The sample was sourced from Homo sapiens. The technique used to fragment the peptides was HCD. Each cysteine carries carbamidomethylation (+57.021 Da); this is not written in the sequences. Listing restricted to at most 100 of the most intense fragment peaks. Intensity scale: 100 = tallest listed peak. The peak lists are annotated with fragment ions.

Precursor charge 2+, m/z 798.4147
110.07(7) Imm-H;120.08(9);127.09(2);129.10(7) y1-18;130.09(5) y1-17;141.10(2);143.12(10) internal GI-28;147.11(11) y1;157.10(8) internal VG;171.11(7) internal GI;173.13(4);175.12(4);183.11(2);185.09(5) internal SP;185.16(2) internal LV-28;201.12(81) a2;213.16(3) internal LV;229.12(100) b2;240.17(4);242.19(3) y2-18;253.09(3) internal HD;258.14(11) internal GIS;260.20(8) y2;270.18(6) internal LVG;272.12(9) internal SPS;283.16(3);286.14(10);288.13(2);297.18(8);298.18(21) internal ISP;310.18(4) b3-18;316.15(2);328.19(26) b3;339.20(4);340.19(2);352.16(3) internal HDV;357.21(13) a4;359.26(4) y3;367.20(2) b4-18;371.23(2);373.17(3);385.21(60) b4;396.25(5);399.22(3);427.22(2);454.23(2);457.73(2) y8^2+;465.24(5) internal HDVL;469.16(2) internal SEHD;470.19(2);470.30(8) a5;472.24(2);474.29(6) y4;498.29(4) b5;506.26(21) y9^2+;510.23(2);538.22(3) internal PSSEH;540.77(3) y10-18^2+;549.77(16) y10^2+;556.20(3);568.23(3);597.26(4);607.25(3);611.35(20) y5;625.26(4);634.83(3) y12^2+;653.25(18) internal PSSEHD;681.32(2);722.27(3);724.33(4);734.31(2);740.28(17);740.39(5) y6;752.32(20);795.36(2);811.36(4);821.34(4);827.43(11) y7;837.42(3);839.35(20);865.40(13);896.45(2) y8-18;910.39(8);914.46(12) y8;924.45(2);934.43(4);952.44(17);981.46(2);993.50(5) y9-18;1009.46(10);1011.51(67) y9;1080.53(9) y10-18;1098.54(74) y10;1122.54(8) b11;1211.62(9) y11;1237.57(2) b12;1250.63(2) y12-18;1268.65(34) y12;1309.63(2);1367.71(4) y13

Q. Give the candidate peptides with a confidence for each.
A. DLVGISPSSEHDVLK
Match probability: 99%